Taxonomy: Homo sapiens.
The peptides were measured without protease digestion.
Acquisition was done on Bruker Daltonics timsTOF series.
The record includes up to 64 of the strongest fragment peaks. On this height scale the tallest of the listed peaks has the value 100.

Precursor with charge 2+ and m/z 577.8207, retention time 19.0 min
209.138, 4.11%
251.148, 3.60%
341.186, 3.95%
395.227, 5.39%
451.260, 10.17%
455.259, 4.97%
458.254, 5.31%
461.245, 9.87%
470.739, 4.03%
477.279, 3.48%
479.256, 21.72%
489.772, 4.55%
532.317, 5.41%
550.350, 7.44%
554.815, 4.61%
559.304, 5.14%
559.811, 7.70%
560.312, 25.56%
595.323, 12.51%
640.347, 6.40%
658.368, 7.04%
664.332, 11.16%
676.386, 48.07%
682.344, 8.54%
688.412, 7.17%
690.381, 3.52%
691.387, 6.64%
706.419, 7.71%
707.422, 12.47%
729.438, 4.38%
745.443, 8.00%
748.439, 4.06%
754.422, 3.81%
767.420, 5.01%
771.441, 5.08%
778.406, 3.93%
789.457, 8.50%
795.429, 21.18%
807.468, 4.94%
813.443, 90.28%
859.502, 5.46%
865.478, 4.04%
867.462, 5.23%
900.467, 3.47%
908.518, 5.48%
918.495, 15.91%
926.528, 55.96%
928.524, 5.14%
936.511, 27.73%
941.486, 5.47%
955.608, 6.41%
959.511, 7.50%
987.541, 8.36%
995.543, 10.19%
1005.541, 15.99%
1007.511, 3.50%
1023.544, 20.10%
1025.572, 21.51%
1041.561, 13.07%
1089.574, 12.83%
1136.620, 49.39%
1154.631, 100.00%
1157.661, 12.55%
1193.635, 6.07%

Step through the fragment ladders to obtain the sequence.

Precursor record: m/z 577.8207 | charge 2+ | neutral mass 1153.627 Da.

Starting from water plus a proton (19.018), the y series reads from the C-terminus:
y ion 676.386: +657.368 = residues left unassigned
y ion 813.443: +137.057 = H
y ion 926.528: +113.085 = L/I
Gap between the last y ion and the whole peptide (MH+): 228.11 = a gap, perhaps D + L/I, or E + V, or M + P

b series (read from the N-terminus; start 1.007, a proton):
b ion 479.256: +478.249 = residues left unassigned
b ion 706.419: +227.163 = a gap, perhaps K + V
b ion 807.468: +101.049 = T
b ion 936.511: +129.043 = E
b ion 1023.544: +87.033 = S
Gap from the last b ion to MH+ - H2O: 113.08 = L/I

These steps get as far as [228.11]LH[227.163]TESL, leaving the gaps open. Mass does not tell L from I, so L stands for either.

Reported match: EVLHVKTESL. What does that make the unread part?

EV accounts for the 228.11 gap (calc. 228.111).
VK accounts for the 227.163 gap (calc. 227.163).
The peptide's calculated mass is 1153.634 Da.

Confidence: 99%
Marked peaks: [(251.148, "internal-LH"), (451.260, "a4"), (455.259, "y8-NH3++"), (458.254, "internal-VKTE"), (461.245, "b4-H2O"), (479.256, "b4"), (559.304, "y5-H2O"), (560.312, "b5-H2O"), (658.368, "y6-H2O"), (676.386, "y6"), (688.412, "b6-H2O"), (706.419, "b6"), (789.457, "b7-H2O"), (795.429, "y7-H2O"), (807.468, "b7"), (813.443, "y7"), (908.518, "y8-H2O"), (918.495, "b8-H2O"), (926.528, "y8"), (936.511, "b8"), (995.543, "a9"), (1005.541, "b9-H2O"), (1023.544, "b9"), (1154.631, "prec")]